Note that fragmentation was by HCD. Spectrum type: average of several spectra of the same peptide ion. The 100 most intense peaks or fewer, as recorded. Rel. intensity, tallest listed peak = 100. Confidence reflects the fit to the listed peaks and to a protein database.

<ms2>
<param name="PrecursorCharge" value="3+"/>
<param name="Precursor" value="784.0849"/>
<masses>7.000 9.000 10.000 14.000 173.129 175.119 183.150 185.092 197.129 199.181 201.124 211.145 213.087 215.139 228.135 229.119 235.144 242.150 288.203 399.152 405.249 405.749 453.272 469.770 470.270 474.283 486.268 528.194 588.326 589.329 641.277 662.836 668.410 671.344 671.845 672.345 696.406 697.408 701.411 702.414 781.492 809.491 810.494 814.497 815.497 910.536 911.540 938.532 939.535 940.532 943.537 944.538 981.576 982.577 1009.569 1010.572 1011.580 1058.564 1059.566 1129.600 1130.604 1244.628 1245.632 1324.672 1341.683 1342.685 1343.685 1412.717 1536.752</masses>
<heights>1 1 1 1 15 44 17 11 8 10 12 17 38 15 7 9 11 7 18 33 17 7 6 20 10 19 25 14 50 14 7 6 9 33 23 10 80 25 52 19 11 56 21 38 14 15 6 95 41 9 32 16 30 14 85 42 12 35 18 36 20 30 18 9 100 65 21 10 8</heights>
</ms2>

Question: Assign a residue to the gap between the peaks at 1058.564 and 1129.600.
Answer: Gap of 71.036 observed, consistent with residue mass 71.037 for alanine (A).

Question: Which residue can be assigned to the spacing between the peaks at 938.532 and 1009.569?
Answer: The separation is 71.037, consistent with alanine (A) at residue mass 71.037.

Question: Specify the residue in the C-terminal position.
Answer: R, that is, arginine.

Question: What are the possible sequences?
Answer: DRLTPLLEAPDADELLNWLR 99%

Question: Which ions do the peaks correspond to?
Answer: 175.119 (y1), 183.150 (int PL-28), 185.092 (int PD-28), 197.129 (int LT-18), 211.145 (int PL), 213.087 (int PD), 215.139 (int LT), 228.135 (int LN), 288.203 (y2), 399.152 (int PDAD), 405.249 (b7^2), 405.749 (b7^2 isotope), 453.272 (int PLLE), 469.770 (b8^2), 470.270 (b8^2 isotope), 474.283 (y3), 486.268 (b4), 528.194 (int PDADE), 588.326 (y4), 589.329 (y4 isotope), 641.277 (int PDADEL), 662.836 (y11-17^2), 668.410 (a6), 671.344 (y11^2), 671.845 (y11^2 isotope), 672.345 (y11^2 2nd isotope), 696.406 (b6), 697.408 (b6 isotope), 701.411 (y5), 702.414 (y5 isotope), 781.492 (a7), 809.491 (b7), 810.494 (b7 isotope), 814.497 (y6), 815.497 (y6 isotope), 910.536 (a8), 911.540 (a8 isotope), 938.532 (b8), 939.535 (b8 isotope), 940.532 (b8 2nd isotope), 943.537 (y7), 944.538 (y7 isotope), 981.576 (a9), 982.577 (a9 isotope), 1009.569 (b9), 1010.572 (b9 isotope), 1011.580 (b9 2nd isotope), 1058.564 (y8), 1059.566 (y8 isotope), 1129.600 (y9), 1130.604 (y9 isotope), 1244.628 (y10), 1245.632 (y10 isotope), 1341.683 (y11), 1342.685 (y11 isotope), 1343.685 (y11 2nd isotope), 1412.717 (y12), 1536.752 (b14)

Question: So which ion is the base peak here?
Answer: What appears at m/z 1341.683 is y11, namely the last 11 residues (PDADELLNWLR), charge 1+.

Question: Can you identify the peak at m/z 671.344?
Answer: m/z 671.344 = y11^2; the last 11 residues (PDADELLNWLR), charge 2+.